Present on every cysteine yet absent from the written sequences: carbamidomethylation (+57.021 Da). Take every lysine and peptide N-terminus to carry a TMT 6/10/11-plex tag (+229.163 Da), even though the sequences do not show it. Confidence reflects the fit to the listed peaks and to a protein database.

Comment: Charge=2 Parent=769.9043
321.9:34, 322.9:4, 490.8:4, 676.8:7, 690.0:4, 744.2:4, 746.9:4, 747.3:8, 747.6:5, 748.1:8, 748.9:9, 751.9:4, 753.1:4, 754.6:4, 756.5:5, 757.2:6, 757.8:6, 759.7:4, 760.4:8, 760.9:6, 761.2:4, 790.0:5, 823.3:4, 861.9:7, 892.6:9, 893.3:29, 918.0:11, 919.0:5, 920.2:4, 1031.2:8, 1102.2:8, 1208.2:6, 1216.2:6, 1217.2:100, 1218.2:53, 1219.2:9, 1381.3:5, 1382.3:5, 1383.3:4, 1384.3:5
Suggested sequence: TCWLQLADFR
Match probability: 95%
Molecular formula: C67[13C]4H108N17[15N]O18S; Error: +1.7 ppm; Share of listed intensity explained: 54%; Cleavages seen: 6 of 9; From protein: Protein Wnt-5a (WNT5A, P41221); Protein positions: 251-260; Species: Homo sapiens; Neutral mass: 1537.794 Da; Residues the ladder does not order: C2-L4, F9-R10
Identified fragments:
y2 321.9
y9 1208.2
b4 790.0
b5 918.0
b6 1031.2
b7 1102.2
b8 1217.2
b5+i 919.0
b8+i 1218.2

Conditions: The sample comes from Homo sapiens. The sample: material: lens capsule; fraction: 35% acetonitrile elution step. Digestion enzyme: trypsin. The peptide ions were fragmented by CID; the mass spectrometer was Orbitrap Fusion. Fragments were measured at unit resolution, so match them within 0.5 m/z.